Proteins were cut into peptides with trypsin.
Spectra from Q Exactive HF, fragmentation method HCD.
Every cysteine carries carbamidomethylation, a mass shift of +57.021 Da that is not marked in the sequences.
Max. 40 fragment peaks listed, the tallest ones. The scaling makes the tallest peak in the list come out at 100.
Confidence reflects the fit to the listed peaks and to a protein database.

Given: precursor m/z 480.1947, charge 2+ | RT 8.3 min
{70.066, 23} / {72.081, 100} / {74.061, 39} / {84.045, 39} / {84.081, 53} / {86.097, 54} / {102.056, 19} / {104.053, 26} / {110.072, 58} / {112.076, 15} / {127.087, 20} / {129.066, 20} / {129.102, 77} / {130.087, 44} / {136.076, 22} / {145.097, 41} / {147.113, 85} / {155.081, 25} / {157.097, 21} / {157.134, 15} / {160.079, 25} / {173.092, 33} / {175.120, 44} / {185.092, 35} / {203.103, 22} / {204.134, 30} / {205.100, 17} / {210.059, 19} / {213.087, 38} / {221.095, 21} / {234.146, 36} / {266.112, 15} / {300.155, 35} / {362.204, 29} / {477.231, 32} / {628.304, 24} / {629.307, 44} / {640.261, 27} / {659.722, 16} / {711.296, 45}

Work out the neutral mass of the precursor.
Neutral mass = 2 × (m/z − 1.00728) = 958.375 Da.

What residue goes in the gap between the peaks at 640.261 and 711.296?
Gap of 71.035 observed, consistent with residue mass 71.037 for alanine (A).

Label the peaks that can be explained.
| m/z | ion |
|---|---|
| 147.113 | y1+ +K |
| 234.146 | y2+ +S |
| 362.204 | y4+ +GA |
| 477.231 | y5+ +D |
| 640.261 | y6+ +M[Dioxidation] |
| 711.296 | y7+ +A |
| 129.102 | y1-H2O+ |
| 130.087 | y1-NH3+ |
| 173.092 | y4-NH3++ |
| 185.092 | b2-CH4SO+ |
| 221.095 | a2+ |
| 74.061 | immonium T |
| 84.081 | immonium K-NH3 |
| 104.053 | immonium M |

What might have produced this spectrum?
M[Oxidation]TAM[Dioxidation]DGASK - probable

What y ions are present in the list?
y1, y2, y4, y5, y6 and y7.